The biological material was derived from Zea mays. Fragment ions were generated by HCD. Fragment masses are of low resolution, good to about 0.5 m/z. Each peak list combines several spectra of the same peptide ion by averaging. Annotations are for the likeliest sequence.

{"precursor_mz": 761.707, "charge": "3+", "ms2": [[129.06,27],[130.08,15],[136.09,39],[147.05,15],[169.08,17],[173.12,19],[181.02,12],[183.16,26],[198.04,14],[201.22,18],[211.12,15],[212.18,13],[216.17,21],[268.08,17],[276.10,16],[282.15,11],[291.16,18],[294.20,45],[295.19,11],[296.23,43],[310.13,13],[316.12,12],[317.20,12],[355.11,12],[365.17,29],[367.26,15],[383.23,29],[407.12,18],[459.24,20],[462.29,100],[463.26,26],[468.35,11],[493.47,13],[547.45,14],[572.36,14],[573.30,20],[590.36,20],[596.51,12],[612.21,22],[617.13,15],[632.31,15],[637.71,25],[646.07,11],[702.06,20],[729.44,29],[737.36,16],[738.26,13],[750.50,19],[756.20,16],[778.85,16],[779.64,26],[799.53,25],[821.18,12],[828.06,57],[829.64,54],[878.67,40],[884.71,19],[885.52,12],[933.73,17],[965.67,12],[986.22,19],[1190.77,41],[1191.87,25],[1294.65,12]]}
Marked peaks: {"y1": 147.05, "y3++ or b2-NH3": 183.16, "y2": 294.20, "y3": 365.17, "b4-NH3": 383.23, "y4": 462.29, "y4 iso1": 463.26, "b10++ or y9++": 547.45, "y5-H2O": 572.36, "y5-NH3": 573.30, "y5": 590.36, "y12-H3PO4++": 702.06, "prec-H3PO4+++": 729.44, "y6": 737.36, "y13++": 799.53, "y14++": 828.06, "y15-H3PO4++": 829.64, "y15++": 878.67, "y8": 965.67, "y17++": 986.22, "y10": 1190.77, "y10 iso1": 1191.87}
Suggested sequence: QALSQTGPET[+79.9663]PKDIFQPAFK (99%)
Mods: phosphorylation on T10
Chemical formula: C100H156N25O34P
Theoretical neutral mass: 2282.0984 Da
Intensity explained: 49%
Residues whose order the peaks leave open: Q1-L3, S4-Q5, P8-T10, P11-K12, D13-I14